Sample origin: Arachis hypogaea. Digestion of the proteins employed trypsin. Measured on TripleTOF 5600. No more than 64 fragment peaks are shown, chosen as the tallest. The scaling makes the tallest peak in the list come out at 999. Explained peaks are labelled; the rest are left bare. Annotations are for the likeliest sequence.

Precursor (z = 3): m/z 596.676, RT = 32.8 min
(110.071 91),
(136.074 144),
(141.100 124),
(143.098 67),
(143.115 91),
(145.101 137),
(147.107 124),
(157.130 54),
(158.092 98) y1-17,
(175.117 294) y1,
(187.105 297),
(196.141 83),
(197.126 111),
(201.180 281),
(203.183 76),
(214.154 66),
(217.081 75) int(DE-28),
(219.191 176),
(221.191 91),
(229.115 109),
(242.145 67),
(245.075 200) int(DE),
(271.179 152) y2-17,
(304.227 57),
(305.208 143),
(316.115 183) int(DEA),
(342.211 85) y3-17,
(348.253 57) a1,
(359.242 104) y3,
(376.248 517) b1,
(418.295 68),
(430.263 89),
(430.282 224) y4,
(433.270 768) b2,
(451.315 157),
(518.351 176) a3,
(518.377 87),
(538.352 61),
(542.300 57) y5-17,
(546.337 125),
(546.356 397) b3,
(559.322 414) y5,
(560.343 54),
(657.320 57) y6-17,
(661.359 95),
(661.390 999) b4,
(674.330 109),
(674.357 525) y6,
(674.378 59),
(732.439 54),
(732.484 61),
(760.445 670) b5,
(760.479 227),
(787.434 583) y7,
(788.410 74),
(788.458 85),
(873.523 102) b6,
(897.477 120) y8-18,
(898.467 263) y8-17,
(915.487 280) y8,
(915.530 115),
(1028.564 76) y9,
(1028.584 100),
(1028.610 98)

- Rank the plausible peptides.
  (itraq8)-AGIN(deam)VIQIDEAALR
Confidence: 0.99

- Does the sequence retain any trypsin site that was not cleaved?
  No missed sites.